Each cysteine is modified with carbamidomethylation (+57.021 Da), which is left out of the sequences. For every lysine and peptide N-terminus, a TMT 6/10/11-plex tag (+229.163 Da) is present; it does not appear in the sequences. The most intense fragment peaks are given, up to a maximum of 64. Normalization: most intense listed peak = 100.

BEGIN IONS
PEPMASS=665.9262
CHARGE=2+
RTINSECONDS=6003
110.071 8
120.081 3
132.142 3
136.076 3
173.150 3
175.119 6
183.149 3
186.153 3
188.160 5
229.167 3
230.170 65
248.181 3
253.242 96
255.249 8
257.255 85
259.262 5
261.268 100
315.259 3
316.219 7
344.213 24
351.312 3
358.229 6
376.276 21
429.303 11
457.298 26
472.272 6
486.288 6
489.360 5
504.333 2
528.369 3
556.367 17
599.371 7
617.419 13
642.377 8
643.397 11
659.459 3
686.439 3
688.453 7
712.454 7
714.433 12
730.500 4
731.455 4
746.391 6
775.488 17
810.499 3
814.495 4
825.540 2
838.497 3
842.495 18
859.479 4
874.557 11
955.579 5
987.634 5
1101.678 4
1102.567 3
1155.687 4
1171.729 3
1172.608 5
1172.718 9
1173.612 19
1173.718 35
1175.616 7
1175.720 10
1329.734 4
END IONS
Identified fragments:
376.276 y1
489.360 y2
617.419 y3
688.453 y4
775.488 y5
874.557 y6
987.634 y7
344.213 b1
457.298 b2
556.367 b3
643.397 b4
714.433 b5
842.495 b6
955.579 b7
316.219 a1
429.303 a2
528.369 a3
686.439 a5
814.495 a6
230.170 cleaved tag
Best match: NLVSAQIK
Confidence in the match: very high, 99%
Mods: only the fixed ones | Theoretical neutral mass: 1329.8386 Da | Precursor error: -0.6 ppm | Intensity explained: 36% | Bonds covered: 7 of 7 | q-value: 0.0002 | Neutral mass: 1329.838 Da

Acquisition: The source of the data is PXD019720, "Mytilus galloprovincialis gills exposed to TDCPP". Taxonomy: Mytilus galloprovincialis. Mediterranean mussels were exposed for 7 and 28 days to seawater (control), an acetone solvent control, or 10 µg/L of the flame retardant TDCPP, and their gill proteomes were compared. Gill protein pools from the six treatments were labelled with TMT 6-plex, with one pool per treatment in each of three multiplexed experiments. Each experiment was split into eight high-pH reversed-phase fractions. Recorded for this sample: run type: fraction series; material: gills; mixed conditions: control, solvent control (acetone) and TDCPP 10 µg/L at 7 and 28 days; extract: high pH reversed-phase peptide fraction; fraction: fraction 7. The protease here was trypsin. These spectra were measured on LTQ Orbitrap Elite.